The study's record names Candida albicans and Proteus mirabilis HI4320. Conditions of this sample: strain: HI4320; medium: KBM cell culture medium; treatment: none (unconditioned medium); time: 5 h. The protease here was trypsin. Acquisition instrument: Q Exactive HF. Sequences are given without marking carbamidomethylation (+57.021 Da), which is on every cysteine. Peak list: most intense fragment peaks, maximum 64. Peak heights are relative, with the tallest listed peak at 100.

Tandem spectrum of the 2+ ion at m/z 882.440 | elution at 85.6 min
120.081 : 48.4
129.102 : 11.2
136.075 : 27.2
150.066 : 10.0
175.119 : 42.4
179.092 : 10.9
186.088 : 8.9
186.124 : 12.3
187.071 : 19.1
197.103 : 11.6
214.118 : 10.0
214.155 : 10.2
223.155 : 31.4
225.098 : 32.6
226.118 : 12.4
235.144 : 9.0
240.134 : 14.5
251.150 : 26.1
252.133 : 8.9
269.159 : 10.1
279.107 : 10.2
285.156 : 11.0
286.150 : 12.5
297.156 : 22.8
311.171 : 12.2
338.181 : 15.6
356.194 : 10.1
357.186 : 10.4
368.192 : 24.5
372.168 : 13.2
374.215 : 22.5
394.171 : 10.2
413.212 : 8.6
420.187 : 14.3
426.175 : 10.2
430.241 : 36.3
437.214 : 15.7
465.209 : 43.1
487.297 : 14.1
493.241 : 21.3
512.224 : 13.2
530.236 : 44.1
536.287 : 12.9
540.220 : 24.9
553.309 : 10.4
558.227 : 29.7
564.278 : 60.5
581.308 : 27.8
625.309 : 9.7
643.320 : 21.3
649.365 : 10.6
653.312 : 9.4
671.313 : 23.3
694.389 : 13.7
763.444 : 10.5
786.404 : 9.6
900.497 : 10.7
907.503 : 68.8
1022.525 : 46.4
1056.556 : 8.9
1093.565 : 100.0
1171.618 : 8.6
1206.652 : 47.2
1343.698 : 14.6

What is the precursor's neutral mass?
1762.865 Da. Working: subtract the proton mass 1.00728 from the m/z, then multiply by 2.

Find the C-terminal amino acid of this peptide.
R, arginine.

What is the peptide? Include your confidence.
GEFSHLADGSYLIAQR
Chance of being right: 0.99

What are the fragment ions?
immonium F = 120.081; immonium Y = 136.075; y1 = 175.119; b2 = 187.071; internal SH-28 = 197.103; internal HL-28 = 223.155; internal SH = 225.098; internal HL = 251.150; y2-17 = 286.150; internal SHL = 338.181; y3-17 = 357.186; internal FSH = 372.168; y3 = 374.215; b8-18(2+) = 420.187; internal HLAD = 437.214; y4 = 487.297; a5 = 530.236; b5-18 = 540.220; b5 = 558.227; a6 = 643.320; b6-18 = 653.312; b6 = 671.313; y6 = 763.444; y8 = 907.503; y9 = 1022.525; y10 = 1093.565; y11 = 1206.652; y12 = 1343.698

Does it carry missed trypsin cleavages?
There are none.

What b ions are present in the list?
b2, b5 and b6.